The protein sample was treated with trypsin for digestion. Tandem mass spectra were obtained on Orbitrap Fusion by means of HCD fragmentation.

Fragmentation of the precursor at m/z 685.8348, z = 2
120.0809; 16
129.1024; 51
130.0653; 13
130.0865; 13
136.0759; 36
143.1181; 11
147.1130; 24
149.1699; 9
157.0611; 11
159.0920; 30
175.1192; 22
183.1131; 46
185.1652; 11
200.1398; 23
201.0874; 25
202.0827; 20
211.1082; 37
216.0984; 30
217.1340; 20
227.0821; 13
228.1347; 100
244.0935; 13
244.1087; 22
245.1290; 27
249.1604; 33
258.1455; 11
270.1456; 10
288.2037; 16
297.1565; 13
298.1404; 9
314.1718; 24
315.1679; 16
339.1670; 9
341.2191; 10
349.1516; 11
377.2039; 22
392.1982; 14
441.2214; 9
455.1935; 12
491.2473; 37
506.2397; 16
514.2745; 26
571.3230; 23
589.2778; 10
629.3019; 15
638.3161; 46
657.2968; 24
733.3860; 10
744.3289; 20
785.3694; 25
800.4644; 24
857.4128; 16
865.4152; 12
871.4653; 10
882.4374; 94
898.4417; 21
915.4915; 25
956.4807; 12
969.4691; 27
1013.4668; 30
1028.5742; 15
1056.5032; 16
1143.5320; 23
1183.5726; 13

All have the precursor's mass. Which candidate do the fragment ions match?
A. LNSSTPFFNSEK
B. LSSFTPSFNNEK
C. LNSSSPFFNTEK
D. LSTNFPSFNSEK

LNSSSPFFNTEK, candidate C.

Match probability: 99%
Assigned peaks: 228.1347 (b(2)), 882.4374 (y(7)), 129.1024 (y(1)-18), 638.3161 (y(5)), 211.1082 (b(2)-17), 491.2473 (y(4)), 216.0984 (NT internal), 245.1290 (PF internal), 969.4691 (y(8)), 147.1130 (y(1)), 1143.5320 (y(10)), 200.1398 (a(2)), 377.2039 (y(3)), 202.0827 (NS internal), 217.1340 (PF-28 internal), 506.2397 (PFFN internal), 315.1679 (b(3)), 120.0809 (immonium F), 1056.5032 (y(9)), 392.1982 (PFF internal), 297.1565 (b(3)-18), 130.0865 (y(1)-17), 865.4152 (y(7)-17), 258.1455 (y(2)-18), 298.1404 (b(3)-17)
Likely also present: GGILLDTKGPEIR (2+, m/z 684.90): 175.1192 (y(1)), 288.2037 (y(2)), 341.2191 (b(4)), 571.3230 (y(5)), 800.4644 (y(7)), 915.4915 (y(8)), 1028.5742 (y(9))